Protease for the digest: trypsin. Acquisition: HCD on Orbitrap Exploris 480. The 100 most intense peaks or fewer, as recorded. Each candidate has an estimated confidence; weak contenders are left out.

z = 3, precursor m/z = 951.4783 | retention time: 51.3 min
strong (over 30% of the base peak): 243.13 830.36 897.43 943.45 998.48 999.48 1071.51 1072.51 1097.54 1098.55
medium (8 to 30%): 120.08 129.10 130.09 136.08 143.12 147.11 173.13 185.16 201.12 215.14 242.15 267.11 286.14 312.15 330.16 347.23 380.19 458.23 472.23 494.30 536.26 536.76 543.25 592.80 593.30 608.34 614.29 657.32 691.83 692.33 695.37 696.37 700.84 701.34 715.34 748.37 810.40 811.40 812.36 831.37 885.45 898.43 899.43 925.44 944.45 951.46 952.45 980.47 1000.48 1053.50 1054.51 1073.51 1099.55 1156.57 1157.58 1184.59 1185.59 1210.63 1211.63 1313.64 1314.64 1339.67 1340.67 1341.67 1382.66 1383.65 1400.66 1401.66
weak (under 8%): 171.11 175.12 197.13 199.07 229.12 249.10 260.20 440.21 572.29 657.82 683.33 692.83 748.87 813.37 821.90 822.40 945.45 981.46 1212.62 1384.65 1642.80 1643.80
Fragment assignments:
147.11,y1 +K
260.20,y2 +L
347.23,y3 +S
494.30,y4 +F
608.34,y5 +N
695.37,y6 +S
810.40,y7 +D
897.43,y8 +S
998.48,y9 +T
1097.54,y10 +V
1210.63,y11 +L
1339.67,y12 +E
267.11,b2 +EH
380.19,b3 +L
543.25,b4 +Y
614.29,b5 +A
715.34,b6 +T
830.36,b7 +D
943.45,b8 +I
472.23,b8²⁺
1071.51,b9 +Q
536.26,b9²⁺
1184.59,b10 +L
592.80,b10²⁺
1313.64,b11 +E
657.32,b11²⁺
1400.66,b12 +S
700.84,b12²⁺
1642.80,b14 +LE
821.90,b14²⁺
129.10,y1-H2O
130.09,y1-NH3
440.21,y8-H2O²⁺
980.47,y9-H2O
249.10,b2-H2O
812.36,b7-H2O
925.44,b8-H2O
1053.50,b9-H2O
1382.66,b12-H2O
691.83,b12-H2O²⁺
748.37,b13-H2O²⁺
173.13,internal SL-CO
201.12,internal SL
215.14,internal LE-CO
229.12,internal DI
242.15,internal IQ
243.13,internal LE
312.15,internal TDI-H2O
330.16,internal TDI
120.08,imm. F
136.08,imm. Y
536.76,b9²⁺ 13C
593.30,b10²⁺ 13C
657.82,b11²⁺ 13C
692.33,b12-H2O²⁺ 13C
692.83,b12-H2O²⁺ 13C2
696.37,y6 13C
701.34,b12²⁺ 13C
748.87,b13-H2O²⁺ 13C
811.40,y7 13C
822.40,b14²⁺ 13C
831.37,b7 13C
898.43,y8 13C
899.43,y8 13C2
944.45,b8 13C
999.48,y9 13C
1000.48,y9 13C2
1054.51,b9-H2O 13C
1072.51,b9 13C
1073.51,b9 13C2
1098.55,y10 13C
1099.55,y10 13C2
1185.59,b10 13C
1211.63,y11 13C
1212.62,y11 13C2
1314.64,b11 13C
1340.67,y12 13C
1341.67,y12 13C2
1383.65,b12-H2O 13C
1384.65,b12-H2O 13C2
1401.66,b12 13C
1643.80,b14 13C
Rank 1: EHLYATDIQLESLELVTSDSNFSLK
ID confidence: 99%
Other candidates: none found
Elemental formula: C126H198N30O45
Monoisotopic mass: 2851.4127 Da
Matched intensity: 90%
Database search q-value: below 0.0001
Stretches of unproven order: E1-H2